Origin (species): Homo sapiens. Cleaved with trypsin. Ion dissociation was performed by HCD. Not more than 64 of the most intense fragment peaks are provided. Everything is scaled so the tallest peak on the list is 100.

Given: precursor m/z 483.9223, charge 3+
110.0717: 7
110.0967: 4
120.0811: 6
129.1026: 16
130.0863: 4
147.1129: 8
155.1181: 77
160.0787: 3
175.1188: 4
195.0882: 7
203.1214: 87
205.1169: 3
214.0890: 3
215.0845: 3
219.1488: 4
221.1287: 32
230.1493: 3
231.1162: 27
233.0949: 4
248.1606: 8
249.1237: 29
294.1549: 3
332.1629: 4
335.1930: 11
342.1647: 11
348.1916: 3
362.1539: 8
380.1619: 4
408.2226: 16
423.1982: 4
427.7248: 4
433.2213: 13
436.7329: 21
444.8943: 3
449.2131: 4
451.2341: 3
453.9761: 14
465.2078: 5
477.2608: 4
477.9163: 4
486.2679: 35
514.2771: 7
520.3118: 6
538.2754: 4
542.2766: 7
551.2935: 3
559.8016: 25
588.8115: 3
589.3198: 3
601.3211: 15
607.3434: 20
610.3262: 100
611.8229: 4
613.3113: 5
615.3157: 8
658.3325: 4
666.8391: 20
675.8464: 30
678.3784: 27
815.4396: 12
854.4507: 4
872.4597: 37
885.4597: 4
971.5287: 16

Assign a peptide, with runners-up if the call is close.
VMTFVGHASGKSTK [99%]

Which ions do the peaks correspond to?
147.11 (y1); 248.16 (y2); 335.19 (y3); 520.31 (y5); 607.34 (y6); 678.38 (y7); 815.44 (y8); 408.22 (y8²⁺); 872.46 (y9); 436.73 (y9²⁺); 971.53 (y10); 486.27 (y10²⁺); 559.80 (y11²⁺); 610.33 (y12²⁺); 675.85 (y13²⁺); 231.12 (b2); 332.16 (b3); 129.10 (y1-H2O); 130.09 (y1-NH3); 230.15 (y2-H2O); 854.45 (y9-H2O); 427.72 (y9-H2O²⁺); 477.26 (y10-H2O²⁺); 551.29 (y11-NH3²⁺); 601.32 (y12-H2O²⁺); 666.84 (y13-H2O²⁺); 203.12 (a2); 477.92 (precursor-H2O³⁺); 195.09 (GH internal); 215.08 (MT-H2O internal); 221.13 (TF-CO internal); 233.09 (MT internal); 249.12 (TF internal); 294.15 (VGH internal); 348.19 (TFV internal); 362.15 (MTF-H2O internal); 380.16 (MTF internal); 110.07 (imm. H); 120.08 (imm. F)

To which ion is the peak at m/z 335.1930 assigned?
Ion y3 is the peak at m/z 335.1930: the last 3 residues (STK), charge 1+.

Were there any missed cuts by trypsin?
1; cleavage was missed after K11.